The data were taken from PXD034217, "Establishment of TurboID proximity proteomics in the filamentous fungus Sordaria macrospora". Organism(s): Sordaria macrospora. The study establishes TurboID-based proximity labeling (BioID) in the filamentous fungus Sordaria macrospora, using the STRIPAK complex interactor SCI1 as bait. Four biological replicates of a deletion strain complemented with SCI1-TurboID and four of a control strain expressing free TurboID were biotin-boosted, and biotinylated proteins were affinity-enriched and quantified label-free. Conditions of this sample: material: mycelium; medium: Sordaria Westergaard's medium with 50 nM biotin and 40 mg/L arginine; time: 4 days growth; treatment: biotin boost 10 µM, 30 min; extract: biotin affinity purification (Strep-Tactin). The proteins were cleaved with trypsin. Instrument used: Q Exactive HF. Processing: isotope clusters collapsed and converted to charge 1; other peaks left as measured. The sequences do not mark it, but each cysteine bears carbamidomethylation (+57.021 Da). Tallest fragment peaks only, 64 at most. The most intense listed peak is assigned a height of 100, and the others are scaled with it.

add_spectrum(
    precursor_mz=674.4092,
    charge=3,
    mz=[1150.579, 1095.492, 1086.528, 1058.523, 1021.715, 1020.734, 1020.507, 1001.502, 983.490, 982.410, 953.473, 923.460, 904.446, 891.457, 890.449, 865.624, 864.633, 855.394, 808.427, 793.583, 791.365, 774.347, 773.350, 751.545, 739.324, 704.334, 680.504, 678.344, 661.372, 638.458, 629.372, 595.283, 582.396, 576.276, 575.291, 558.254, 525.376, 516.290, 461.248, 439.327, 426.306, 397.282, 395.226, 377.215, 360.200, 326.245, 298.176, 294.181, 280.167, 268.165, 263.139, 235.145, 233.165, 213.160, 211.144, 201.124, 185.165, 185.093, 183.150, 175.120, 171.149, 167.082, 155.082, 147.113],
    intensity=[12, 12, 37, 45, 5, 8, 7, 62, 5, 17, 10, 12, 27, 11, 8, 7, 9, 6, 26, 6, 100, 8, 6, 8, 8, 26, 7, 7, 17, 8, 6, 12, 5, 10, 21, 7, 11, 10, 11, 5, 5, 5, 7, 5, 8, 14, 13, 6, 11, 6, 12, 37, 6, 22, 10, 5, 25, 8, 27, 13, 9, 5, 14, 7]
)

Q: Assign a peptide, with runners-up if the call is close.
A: VLILKLLAVGPLSENTGQR
Match probability: 0.99

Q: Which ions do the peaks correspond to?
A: [(175.120, "y1"), (360.200, "y3"), (461.248, "y4"), (575.291, "y5"), (704.334, "y6"), (791.365, "y7"), (904.446, "y8"), (1001.502, "y9"), (1058.523, "y10"), (213.160, "b2"), (326.245, "b3"), (439.327, "b4"), (680.504, "b6"), (793.583, "b7"), (864.633, "b8"), (1020.734, "b10"), (773.350, "y7-H2O"), (774.347, "y7-NH3"), (983.490, "y9-H2O"), (185.165, "a2"), (155.082, "int. GP"), (183.150, "int. PL-CO"), (201.124, "int. LS"), (211.144, "int. PL"), (268.165, "int. GPL"), (280.167, "int. PLS-H2O"), (298.176, "int. PLS"), (397.282, "int. LLAV"), (426.306, "int. KLLA")]

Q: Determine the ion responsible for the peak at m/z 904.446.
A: Identity of m/z 904.446: y8 - the last 8 residues (LSENTGQR), charge 1+.

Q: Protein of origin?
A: Pyruvate carboxylase (SMACR_05967, A0A8S8ZUM7), residues 1026 to 1044.

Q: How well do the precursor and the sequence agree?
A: The m/z calculates to 674.4088, so the error is +0.6 ppm.

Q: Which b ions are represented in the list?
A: b2, b3, b4, b6, b7, b8 and b10.